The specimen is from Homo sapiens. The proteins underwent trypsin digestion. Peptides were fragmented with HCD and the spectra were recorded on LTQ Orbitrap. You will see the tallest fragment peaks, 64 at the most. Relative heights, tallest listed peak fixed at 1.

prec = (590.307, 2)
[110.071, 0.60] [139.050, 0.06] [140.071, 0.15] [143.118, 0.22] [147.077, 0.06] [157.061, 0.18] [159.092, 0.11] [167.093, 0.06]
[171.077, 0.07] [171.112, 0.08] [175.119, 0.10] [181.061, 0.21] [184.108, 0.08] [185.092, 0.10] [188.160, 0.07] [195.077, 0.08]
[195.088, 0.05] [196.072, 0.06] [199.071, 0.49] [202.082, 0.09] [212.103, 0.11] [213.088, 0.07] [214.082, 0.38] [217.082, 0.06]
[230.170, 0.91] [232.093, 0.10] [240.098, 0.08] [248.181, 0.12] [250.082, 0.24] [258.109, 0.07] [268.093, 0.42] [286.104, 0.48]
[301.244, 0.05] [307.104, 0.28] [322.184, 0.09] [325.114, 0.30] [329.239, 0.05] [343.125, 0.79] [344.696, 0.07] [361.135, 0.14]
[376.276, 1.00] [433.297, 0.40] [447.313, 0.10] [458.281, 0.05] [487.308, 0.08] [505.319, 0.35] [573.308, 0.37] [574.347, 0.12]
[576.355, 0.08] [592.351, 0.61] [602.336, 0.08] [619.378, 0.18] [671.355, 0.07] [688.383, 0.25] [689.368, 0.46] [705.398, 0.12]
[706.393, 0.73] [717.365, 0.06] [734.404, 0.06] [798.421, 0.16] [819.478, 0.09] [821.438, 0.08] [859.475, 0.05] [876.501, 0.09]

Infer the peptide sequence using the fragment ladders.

Since the precursor at m/z 590.307 has charge 2+, its neutral mass is 1178.599 Da.

We read the y series from the C-terminus, starting from water plus a proton (19.018):
y1 376.276: +357.258 = K(+229.16)
y2 505.319: +129.043 = E
y3 592.351: +87.032 = S
y4 706.393: +114.042 = N
y5 819.478: +113.085 = L/I
y6 876.501: +57.023 = G
MH+ exceeds the last y ion by 303.11, corresponding to a stretch of undetermined residues

b series from the N-terminal end, starting value H+ (1.007):
b2 217.082: +216.075 = possibly C + L/I, or D + T, or E + S
b4 361.135: +144.053 = possibly G + S

Between the cleavages of b 217.082 and y 876.501, by the precursor mass: 87.03 = S

Reading, N- to C-terminus: <gap 216.075>SGLNSEK[+229.1629] (unresolved stretches are given as masses). I and L are not distinguished.

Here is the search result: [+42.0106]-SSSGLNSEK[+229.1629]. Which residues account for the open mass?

Gap 216.075 -> [+42.0106]-SS (216.075)
Its calculated mass is 1178.598 Da, and the precursor gives 1178.599.

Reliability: 99%
Ion assignments: y1 376.276, y2 505.319, y3 592.351, y4 706.393, y5 819.478, y6 876.501, b2 217.082, b4 361.135, y2-H2O 487.308, y4-H2O 688.383, y4-NH3 689.368, y4-H2O^2+ 344.696, y6-NH3 859.475, b2-H2O 199.071, b3-H2O 286.104, b4-H2O 343.125, int. GL-CO 143.118, int. GL 171.112, int. NS 202.082, int. SSG-H2O 214.082, int. SSG 232.093, cleaved tag 230.170